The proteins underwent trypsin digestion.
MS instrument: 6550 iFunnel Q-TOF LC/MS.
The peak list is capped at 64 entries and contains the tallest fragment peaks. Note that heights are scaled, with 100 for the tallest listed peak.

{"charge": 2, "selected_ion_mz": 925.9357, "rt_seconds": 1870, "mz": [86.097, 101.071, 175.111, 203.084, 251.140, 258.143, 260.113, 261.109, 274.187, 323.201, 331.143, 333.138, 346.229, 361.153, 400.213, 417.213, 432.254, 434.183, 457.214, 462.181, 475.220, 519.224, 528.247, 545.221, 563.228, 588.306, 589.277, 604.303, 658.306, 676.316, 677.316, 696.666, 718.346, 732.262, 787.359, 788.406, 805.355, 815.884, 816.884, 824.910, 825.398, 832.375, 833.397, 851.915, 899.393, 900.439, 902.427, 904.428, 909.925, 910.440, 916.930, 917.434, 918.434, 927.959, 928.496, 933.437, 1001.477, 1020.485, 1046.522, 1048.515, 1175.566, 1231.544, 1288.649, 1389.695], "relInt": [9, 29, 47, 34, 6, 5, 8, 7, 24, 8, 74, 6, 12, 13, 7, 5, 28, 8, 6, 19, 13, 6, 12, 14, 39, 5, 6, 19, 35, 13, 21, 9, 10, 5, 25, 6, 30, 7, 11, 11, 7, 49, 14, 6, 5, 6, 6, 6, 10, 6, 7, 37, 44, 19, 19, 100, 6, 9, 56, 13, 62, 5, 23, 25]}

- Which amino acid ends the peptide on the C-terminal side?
  R, that is, arginine.

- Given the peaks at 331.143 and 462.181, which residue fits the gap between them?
  That is a gap of 131.038, so it matches methionine (M) (residue mass 131.040).

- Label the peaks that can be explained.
  274.187  y2 +VR
432.254  y4 +SA
604.303  y6 +GD
718.346  y7 +N
933.437  y9 +TN
1046.522  y10 +I
1175.566  y11 +E
1288.649  y12 +L
1389.695  y13 +T
824.910  y15++ +QM
203.084  b2 +AM
331.143  b3 +Q
462.181  b4 +M
563.228  b5 +T
676.316  b6 +L
805.355  b7 +E
918.434  b8 +I
545.221  b5-H2O
658.306  b6-H2O
900.439  b8-H2O
1001.477  b9-H2O
916.930  p-H2O++
917.434  p-NH3++
258.143  int. SAV
361.153  int. QMT
475.220  int. MTLE
86.097  immonium L/I
101.071  immonium Q

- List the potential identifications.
    AMQMTLEITNNGDSAVR (0.99)

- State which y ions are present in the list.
  y2, y4, y6, y7, y9, y10, y11, y12, y13 and y15.